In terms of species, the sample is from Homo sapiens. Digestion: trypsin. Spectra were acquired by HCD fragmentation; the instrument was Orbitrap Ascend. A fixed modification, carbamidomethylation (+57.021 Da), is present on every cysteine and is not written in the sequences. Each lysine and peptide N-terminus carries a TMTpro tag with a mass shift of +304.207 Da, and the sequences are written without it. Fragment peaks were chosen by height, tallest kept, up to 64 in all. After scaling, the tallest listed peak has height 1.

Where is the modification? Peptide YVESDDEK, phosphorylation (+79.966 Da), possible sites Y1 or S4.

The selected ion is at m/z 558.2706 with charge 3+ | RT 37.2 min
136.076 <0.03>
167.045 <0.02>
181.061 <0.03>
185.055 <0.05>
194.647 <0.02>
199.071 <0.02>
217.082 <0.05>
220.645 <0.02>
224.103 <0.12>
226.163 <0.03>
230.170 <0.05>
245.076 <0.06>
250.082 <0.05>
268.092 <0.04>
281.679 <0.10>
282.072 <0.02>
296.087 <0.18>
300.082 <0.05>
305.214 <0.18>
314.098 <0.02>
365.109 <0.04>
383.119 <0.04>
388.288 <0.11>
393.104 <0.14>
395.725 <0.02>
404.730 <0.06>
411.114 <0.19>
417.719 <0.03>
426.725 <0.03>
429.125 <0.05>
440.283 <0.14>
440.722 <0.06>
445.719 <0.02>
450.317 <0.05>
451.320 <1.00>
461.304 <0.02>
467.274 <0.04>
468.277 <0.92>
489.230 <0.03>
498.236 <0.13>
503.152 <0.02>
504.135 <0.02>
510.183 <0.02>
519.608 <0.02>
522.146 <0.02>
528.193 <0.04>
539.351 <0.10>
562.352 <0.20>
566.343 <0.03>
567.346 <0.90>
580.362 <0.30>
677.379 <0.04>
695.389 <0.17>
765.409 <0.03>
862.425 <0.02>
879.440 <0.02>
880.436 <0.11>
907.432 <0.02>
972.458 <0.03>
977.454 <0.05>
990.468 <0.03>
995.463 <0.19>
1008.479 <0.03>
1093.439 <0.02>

Ion evidence (b1 at 468.277 and b2 at 567.346) fits S4, not Y1. Modification site S4, peptide YVES[Phospho]DDEK.

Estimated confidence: firm
Marked peaks: 451.320 -> y1; 226.163 -> y1++; 580.362 -> y2; 695.389 -> y3; 468.277 -> b1; 567.346 -> b2; 1093.439 -> b6; 562.352 -> y2-H2O; 281.679 -> y2-H2O++; 677.379 -> y3-H2O; 879.440 -> y5-H3PO4; 1008.479 -> y6-H3PO4; 765.409 -> b4-H3PO4; 880.436 -> b5-H3PO4; 995.463 -> b6-H3PO4; 440.283 -> a1; 539.351 -> a2; 217.082 -> DE-CO internal; 245.076 -> DE internal; 136.076 -> imm. Y; 305.214 -> cleaved tag